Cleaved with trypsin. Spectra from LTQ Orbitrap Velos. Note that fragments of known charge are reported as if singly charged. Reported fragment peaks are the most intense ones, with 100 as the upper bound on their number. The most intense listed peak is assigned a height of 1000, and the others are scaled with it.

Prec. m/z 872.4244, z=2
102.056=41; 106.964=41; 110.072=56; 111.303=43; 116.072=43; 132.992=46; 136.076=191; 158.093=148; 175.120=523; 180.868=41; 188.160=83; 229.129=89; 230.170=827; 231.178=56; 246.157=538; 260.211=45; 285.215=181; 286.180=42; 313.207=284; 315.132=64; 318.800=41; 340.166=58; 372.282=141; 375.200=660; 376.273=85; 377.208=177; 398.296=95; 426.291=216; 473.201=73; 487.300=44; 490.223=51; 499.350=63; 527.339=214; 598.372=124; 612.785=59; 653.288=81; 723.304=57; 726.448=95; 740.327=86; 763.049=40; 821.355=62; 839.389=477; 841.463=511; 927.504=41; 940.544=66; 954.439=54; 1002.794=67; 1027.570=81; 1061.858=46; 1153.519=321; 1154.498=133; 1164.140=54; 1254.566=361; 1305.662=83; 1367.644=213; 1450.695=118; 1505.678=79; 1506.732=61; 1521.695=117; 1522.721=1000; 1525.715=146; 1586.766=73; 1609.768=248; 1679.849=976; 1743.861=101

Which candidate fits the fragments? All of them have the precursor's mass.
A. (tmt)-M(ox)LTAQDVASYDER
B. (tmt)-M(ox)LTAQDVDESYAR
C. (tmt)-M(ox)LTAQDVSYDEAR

C - (tmt)-M(ox)LTAQDVSYDEAR. The matched b and y ions number 7 for A, 8 for B and 11 for C.

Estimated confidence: firm
Peak annotations:
  175.120 y1 +R
  246.157 y2 +A
  375.200 y3 +E
  490.223 y4 +D
  653.288 y5 +Y
  740.327 y6 +S
  839.389 y7 +V
  1153.519 y10 +AQD
  1254.566 y11 +T
  1367.644 y12 +L
  377.208 b1 +(tmt)-M(ox)
  158.093 y1-NH3
  229.129 y2-NH3
  473.201 y4-NH3
  723.304 y6-NH3
  426.291 b2-CH4SO
  527.339 b3-CH4SO
  841.463 b6-CH4SO
  1027.570 b8-CH4SO
  1305.662 b10-CH4SO
  315.132 AQD internal
  102.056 E immonium
  136.076 Y immonium
  230.170 cleaved tag